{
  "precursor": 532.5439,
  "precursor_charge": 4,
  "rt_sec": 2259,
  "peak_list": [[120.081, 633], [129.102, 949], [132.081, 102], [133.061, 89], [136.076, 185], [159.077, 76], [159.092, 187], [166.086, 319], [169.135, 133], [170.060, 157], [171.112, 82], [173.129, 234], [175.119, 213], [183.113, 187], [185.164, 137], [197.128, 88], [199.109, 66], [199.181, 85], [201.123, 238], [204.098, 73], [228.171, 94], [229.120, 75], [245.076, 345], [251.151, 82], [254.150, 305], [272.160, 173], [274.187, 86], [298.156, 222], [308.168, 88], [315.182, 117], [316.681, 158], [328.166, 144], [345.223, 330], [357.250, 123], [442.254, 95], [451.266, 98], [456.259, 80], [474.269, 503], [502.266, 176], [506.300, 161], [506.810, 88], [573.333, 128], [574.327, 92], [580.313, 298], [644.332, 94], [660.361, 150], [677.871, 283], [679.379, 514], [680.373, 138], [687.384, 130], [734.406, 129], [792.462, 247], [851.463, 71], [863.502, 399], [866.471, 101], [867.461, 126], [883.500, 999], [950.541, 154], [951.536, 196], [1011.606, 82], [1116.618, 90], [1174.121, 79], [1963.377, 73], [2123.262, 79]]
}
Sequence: WKPTFIDEVKPVNVEAVR 0.99
Calculated mass: 2126.1524 Da; Matched intensity: 38%; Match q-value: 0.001; Protein: Protein HflK (hflK, P0ABC8); Location: 124-141; Neutral mass: 2126.146 Da; Specificity: one end was not made by the enzyme; Residues whose order the peaks leave open: W1-K2, P3-F5, D7-V9, P11-V12
Peak identities: immonium F 120.081, immonium W 159.092, y1 175.119, y4-NH3 2+ 229.120, y2 274.187, b2-NH3 298.156, b2 315.182, y3 345.223, y8 2+ 442.254, y4-H2O 456.259, y4 474.269, y9 2+ 506.300, y5 573.333, b5 660.361, y12 2+ 677.871, y6 687.384, y13 2+ 734.406, y8-NH3 866.471, y8 883.500, y9 1011.606

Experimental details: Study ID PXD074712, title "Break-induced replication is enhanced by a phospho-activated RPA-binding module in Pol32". The study's record names Escherichia coli and Saccharomyces cerevisiae. The sample: material: recombinant Trx-Pol32 RBM (aa 248-264) fusion protein expressed in E. coli; treatment: in vitro kinase reaction with TAP-tagged Cdc5. The proteins were cleaved with trypsin. The spectra come from Orbitrap Exploris 480, and fragmentation was by HCD.